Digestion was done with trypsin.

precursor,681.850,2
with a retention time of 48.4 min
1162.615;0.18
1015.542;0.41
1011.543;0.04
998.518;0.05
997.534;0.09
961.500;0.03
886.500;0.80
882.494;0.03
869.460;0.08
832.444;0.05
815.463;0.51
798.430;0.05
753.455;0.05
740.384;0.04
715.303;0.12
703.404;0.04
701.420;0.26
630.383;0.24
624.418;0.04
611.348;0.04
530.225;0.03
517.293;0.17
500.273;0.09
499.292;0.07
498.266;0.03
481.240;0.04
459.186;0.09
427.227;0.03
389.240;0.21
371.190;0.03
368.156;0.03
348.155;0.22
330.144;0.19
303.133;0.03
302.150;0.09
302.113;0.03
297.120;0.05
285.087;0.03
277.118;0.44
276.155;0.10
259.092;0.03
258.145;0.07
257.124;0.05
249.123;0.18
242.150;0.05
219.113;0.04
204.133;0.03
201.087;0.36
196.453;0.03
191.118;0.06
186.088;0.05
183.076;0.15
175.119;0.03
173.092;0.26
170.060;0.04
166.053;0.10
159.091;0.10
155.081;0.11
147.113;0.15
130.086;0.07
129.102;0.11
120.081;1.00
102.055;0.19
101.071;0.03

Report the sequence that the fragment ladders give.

With a charge of 2+, the precursor at m/z 681.850 amounts to 1361.685 Da as a neutral molecule.

Starting from water plus a proton (19.018), the y series reads from the C-terminus:
y1 147.113: +128.095 = K
y2 276.155: +129.042 = E
y3 389.240: +113.085 = L/I
y4 517.293: +128.053 = Q
y5 630.383: +113.090 = L/I
y6 701.420: +71.037 = A
y7 815.463: +114.043 = N
y8 886.500: +71.037 = A
y9 1015.542: +129.042 = E
y10 1162.615: +147.073 = F
Remainder from the last y ion to MH+: 200.08 = a gap consistent with A + E

From the N-terminus, the b series, with one proton (1.007) as its origin:
b2 201.087: +200.080 = a gap consistent with A + E
b3 348.155: +147.068 = F

What the steps support is {200.080}FEANALQLEK; they leave the rest open. Leu and Ile weigh the same, so both are written L.

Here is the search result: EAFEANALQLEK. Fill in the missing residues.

- EA: calculated 200.080, observed 200.080
Whole peptide: calculated 1361.683 Da, measured 1361.685.

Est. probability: 99%
Peak assignments: 120.081 imm. F, 886.500 y8, 815.463 y7, 277.118 internal-FE, 1015.542 y9, 201.087 b2, 701.420 y6, 173.092 a2, 630.383 y5, 348.155 b3, 389.240 y3, 102.055 a1, 330.144 b3-H2O, 1162.615 y10, 249.123 internal-FE-CO, 517.293 y4, 183.076 b2-H2O, 147.113 y1, 715.303 b7-H2O, 129.102 y1-H2O, 276.155 y2, 500.273 y4-NH3, 459.186 b4-H2O, 997.534 y9-H2O, 499.292 y4-H2O, 130.086 y1-NH3, 258.145 y2-H2O, 191.118 internal-AF-CO, 186.088 internal-AN, 998.518 y9-NH3, 242.150 internal-LQ, 257.124 internal-ANA, 798.430 y7-NH3, 219.113 internal-AF, 371.190 internal-QLE, 530.225 b5-H2O, 427.227 internal-NALQ, 101.071 imm. Q